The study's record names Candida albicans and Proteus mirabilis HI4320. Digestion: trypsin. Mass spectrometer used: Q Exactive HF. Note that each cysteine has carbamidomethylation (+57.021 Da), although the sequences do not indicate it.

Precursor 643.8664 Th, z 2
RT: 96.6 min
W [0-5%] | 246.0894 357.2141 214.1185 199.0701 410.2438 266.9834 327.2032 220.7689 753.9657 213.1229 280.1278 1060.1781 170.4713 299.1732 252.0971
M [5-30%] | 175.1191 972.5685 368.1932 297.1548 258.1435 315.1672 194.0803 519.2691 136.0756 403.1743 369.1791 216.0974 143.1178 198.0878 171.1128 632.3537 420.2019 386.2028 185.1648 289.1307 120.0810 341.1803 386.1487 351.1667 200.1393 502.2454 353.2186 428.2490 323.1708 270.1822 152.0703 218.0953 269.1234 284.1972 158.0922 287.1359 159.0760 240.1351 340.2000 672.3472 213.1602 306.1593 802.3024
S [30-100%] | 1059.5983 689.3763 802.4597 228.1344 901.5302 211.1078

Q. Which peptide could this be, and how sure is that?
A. VQSAVLGLVNMR (confident, 99%)

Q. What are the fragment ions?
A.
175.1191 y1
306.1593 y2
420.2019 y3
519.2691 y4
632.3537 y5
689.3763 y6
802.4597 y7
901.5302 y8
972.5685 y9
1059.5983 y10
228.1344 b2
315.1672 b3
386.2028 b4
158.0922 y1-NH3
289.1307 y2-NH3
403.1743 y3-NH3
502.2454 y4-NH3
672.3472 y6-NH3
211.1078 b2-NH3
297.1548 b3-H2O
368.1932 b4-H2O
369.1791 b4-NH3
200.1393 a2
143.1178 internal-AV-CO
159.0760 internal-SA
171.1128 internal-AV
185.1648 internal-VL-CO
198.0878 internal-QS-H2O
213.1602 internal-VL
214.1185 internal-VN
216.0974 internal-QS
218.0953 internal-NM-CO
240.1351 internal-SAV-H2O
246.0894 internal-NM
258.1435 internal-SAV
269.1234 internal-QSA-H2O
270.1822 internal-VLG
284.1972 internal-AVL
287.1359 internal-QSA
327.2032 internal-LVN

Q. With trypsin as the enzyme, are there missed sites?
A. No.

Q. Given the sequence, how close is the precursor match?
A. Against the calculated m/z of 643.8661, the error is +0.5 ppm.

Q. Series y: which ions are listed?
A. y1, y2, y3, y4, y5, y6, y7, y8, y9 and y10.